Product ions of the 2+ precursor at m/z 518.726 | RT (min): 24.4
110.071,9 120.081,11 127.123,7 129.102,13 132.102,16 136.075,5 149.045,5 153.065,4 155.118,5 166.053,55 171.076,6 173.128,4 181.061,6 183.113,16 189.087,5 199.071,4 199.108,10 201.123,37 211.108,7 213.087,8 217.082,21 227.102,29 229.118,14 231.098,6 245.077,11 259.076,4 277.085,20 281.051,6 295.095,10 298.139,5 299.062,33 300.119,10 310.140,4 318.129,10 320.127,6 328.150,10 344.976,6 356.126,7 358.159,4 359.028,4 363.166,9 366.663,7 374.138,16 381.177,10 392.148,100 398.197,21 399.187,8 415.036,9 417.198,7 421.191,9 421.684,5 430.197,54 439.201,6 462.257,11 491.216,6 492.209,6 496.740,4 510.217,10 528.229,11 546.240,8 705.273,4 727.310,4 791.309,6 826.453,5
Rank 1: EVSTEVPEM[Oxidation]
Chance of being right: 99%
Modified residues: oxidation on M9; Molecular formula: C42H69N9O19S; Bonds covered: 6 of 8; Protein: Zinc finger protein 593 (ZNF593, O00488); Position in protein: 122-130; Measured neutral mass: 1035.437 Da; Order not fixed by the main ion series: E1-V2, S3-T4
Fragment matches:
y1: 166.05
a2: 201.12
b2-H2O: 211.11
b2: 229.12
y2-CH4SO: 231.10
y2-H2O: 277.09
y2: 295.10
b3-H2O: 298.14
STE-H2O internal: 300.12
STE internal: 318.13
y3-CH4SO: 328.15
y3-H2O: 374.14
y3: 392.15
b4-H2O: 399.19
b4: 417.20
y4: 491.22
parent-NH3^2+: 510.22
b5-H2O: 528.23
b5: 546.24

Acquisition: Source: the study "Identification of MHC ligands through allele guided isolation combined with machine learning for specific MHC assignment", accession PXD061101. Sample: Homo sapiens. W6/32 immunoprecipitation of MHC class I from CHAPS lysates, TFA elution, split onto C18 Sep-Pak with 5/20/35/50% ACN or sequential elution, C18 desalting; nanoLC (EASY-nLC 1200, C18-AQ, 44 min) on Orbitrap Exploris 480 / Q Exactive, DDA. Experimental condition: strain: LP-1; material: cell line MHC class I immunopeptides; extract: 50% acetonitrile C18 elution. Peptides analyzed as is, no protease digest. Which fragmentation method? HCD.